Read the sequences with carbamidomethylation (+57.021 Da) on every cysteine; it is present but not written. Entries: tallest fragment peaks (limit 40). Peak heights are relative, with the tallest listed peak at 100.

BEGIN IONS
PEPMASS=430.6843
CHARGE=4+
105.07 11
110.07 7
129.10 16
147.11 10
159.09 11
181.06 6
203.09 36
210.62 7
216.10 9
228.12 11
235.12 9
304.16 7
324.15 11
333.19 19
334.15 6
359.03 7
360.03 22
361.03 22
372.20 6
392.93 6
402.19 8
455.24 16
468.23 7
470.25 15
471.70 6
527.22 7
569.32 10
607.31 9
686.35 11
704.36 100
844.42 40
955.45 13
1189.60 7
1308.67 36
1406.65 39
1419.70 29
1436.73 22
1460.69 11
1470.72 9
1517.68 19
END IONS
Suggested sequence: SQRT[Phospho]PQGT[Phospho]PHHWK (98%)
Modifications: phosphorylation on T4 and phosphorylation on T8 | Elemental formula: C68H104N24O25P2 | Intensity explained: 53% | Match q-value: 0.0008 | From protein: RNA polymerase II subunit A C-terminal domain phosphatase (A0A913XPJ3) | Protein positions: 715-727
Matched peaks:
704.36 y5
844.42 y7-H3PO4
1406.65 y11-H3PO4
333.19 y2
129.10 y1-H2O
455.24 b4-H3PO4
470.25 y3
159.09 W immonium
324.15 int. HW
228.12 b4-H3PO4++
147.11 y1
235.12 int. PH
216.10 b2
607.31 y4
304.16 y4++
527.22 y8-NH3++
110.07 H immonium
372.20 b3
471.70 y7++

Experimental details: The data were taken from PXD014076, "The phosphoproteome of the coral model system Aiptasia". Sample source (organism): Exaiptasia diaphana. Conditions of this sample: material: whole anemones; extract: TiO2 phosphopeptide enrichment after high pH fractionation. The protease used was trypsin. These are deconvoluted peaks, so an ion of higher charge, the precursor included, can appear at its 1+ m/z.